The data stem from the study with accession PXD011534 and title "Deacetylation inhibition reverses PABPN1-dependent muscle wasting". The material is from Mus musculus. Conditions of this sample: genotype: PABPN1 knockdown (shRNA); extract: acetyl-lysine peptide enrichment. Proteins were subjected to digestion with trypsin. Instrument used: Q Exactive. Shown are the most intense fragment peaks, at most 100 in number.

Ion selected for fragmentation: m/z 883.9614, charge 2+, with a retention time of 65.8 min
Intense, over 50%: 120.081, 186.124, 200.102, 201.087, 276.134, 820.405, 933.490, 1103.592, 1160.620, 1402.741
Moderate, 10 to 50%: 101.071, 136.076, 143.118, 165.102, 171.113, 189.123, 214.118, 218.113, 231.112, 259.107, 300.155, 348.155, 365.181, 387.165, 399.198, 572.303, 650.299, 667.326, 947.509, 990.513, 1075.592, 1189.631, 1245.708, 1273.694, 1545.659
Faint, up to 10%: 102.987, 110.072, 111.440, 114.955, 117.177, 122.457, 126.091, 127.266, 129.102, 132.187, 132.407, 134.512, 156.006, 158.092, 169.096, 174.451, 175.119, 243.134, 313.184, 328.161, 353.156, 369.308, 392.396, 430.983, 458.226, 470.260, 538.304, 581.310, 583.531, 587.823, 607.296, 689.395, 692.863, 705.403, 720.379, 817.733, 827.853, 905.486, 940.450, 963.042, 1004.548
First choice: NVNAGGHK(ac)LGLGLEFQA
Certainty: confident
Mass error: -1.6 ppm
Protein's organism: Mus musculus
Precursor neutral mass: 1765.908 Da
Assigned peaks:
218.113 → y2
365.181 → y3
720.379 → y14²⁺
214.118 → b2
328.161 → b3
399.198 → b4
650.299 → b7
820.405 → b8
933.490 → b9
990.513 → b10
1103.592 → b11
1160.620 → b12
1273.694 → b13
1402.741 → b14
200.102 → y2-H2O
201.087 → y2-NH3
348.155 → y3-NH3
572.303 → b12-NH3²⁺
692.863 → b14-H2O²⁺
186.124 → a2
1245.708 → a13
171.113 → internal LG
243.134 → internal LE
276.134 → internal FQ
300.155 → internal GLE
101.071 → immonium Q
110.072 → immonium H
120.081 → immonium F
126.091 → immonium K(ac)-NH3
143.118 → immonium K(ac)